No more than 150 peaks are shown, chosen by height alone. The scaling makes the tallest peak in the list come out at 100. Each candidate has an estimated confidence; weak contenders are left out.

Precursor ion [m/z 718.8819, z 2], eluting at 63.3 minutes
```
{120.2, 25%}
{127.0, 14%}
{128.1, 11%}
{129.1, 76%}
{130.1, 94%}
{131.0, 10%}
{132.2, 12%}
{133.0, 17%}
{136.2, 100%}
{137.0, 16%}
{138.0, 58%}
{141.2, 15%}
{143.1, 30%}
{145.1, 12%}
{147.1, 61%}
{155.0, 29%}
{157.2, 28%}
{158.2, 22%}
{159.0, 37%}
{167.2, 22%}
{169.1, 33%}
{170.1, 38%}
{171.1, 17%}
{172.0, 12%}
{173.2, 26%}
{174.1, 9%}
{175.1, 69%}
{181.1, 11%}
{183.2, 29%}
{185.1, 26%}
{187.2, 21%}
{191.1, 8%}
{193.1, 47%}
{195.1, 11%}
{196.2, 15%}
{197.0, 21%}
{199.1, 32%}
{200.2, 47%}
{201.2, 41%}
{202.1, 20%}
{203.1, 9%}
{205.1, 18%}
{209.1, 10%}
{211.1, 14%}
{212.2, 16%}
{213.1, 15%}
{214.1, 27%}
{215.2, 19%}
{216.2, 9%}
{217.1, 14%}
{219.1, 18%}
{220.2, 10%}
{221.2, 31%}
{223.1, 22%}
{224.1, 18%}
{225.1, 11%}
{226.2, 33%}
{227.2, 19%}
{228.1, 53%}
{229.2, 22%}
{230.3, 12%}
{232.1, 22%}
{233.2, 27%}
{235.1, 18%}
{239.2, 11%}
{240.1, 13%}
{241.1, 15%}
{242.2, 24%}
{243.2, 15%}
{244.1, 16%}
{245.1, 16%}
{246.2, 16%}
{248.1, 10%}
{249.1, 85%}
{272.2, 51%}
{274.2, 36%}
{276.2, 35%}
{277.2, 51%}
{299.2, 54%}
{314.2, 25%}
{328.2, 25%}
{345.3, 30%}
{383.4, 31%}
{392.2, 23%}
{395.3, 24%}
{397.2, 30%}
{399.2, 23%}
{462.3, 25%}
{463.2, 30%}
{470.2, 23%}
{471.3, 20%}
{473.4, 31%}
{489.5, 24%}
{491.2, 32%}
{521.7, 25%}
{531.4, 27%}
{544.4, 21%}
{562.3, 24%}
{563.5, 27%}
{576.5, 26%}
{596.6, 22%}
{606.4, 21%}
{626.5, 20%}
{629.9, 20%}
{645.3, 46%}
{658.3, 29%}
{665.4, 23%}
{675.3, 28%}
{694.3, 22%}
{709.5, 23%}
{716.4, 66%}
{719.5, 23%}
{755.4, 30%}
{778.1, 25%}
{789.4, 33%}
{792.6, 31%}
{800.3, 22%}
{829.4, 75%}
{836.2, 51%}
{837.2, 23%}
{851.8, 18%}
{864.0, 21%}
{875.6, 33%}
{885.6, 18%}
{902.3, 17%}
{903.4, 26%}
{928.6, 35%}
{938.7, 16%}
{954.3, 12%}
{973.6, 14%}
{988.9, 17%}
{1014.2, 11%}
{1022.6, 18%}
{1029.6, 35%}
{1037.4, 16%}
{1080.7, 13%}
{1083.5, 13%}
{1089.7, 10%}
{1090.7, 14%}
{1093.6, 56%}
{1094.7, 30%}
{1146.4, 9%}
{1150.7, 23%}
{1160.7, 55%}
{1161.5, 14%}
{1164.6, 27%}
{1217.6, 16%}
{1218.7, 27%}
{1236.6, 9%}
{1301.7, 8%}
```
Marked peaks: 175.1 (y1), 272.2 (y2), 473.4 (y4), 544.4 (y5), 645.3 (y6), 716.4 (y7), 829.4 (y8), 928.6 (y9), 1029.6 (y10), 1160.7 (y11), 277.2 (b2), 792.6 (b7), 157.2 (y1-H2O), 491.2 (b4-H2O), 875.6 (b8-H2O), 249.1 (a2), 1161.5 (y11 13C)
Top hit: YLMTVIATASNPR
Match confidence: secure
Other candidates: nothing close
Mods: none
Molecular formula: C63H105N17O19S
Precursor error: -0.1 ppm
Explained intensity: 19%
Bond coverage: 10 of 12
Neutral mass: 1435.749 Da
Order not shown by the fragments: Y1-L2, S10-N11

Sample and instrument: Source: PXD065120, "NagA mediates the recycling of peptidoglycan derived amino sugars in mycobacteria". The material is from Mycolicibacterium smegmatis. Sample details: material: whole cells; medium: Middlebrook 7H9; time: mid-exponential phase (OD600 0.8); genotype: wild type. Peptides were produced with trypsin as the protease. The spectra were recorded on Orbitrap Fusion. Fragment masses are of low resolution, good to about 0.5 m/z.